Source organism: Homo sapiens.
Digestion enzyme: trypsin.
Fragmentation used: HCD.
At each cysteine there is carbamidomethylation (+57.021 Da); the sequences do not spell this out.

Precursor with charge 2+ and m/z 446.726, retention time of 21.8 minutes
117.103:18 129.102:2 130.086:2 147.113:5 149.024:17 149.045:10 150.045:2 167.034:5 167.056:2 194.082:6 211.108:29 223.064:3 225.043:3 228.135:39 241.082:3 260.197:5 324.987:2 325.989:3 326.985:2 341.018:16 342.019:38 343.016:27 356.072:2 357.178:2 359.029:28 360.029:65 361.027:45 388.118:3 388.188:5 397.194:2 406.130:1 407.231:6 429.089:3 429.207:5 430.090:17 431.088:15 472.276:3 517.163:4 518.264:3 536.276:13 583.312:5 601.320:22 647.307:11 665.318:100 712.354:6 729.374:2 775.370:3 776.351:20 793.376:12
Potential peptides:
- VQEEM(+15.99)LK (confidence 0.99)
Protein: Guanylate-binding protein 4 (GBP4, Q96PP9)
Organism: Homo sapiens
Observed mass: 891.437 Da
Labelled peaks: 665.318 is y5, 228.135 is b2, 211.108 is b2-NH3, 601.320 is y5-CH4SO, 776.351 is y6-NH3, 536.276 is y4, 793.376 is y6, 647.307 is y5-H2O, 407.231 is y3, 388.188 is y6-H2O²⁺, 147.113 is y1, 260.197 is y2, 388.118 is internal-EEM(+15.99)-H2O, 775.370 is y6-H2O, 518.264 is y4-H2O, 472.276 is y4-CH4SO, 130.086 is y1-NH3, 729.374 is y6-CH4SO, 357.178 is b3, 129.102 is y1-H2O, 397.194 is y6²⁺, 406.130 is internal-EEM(+15.99)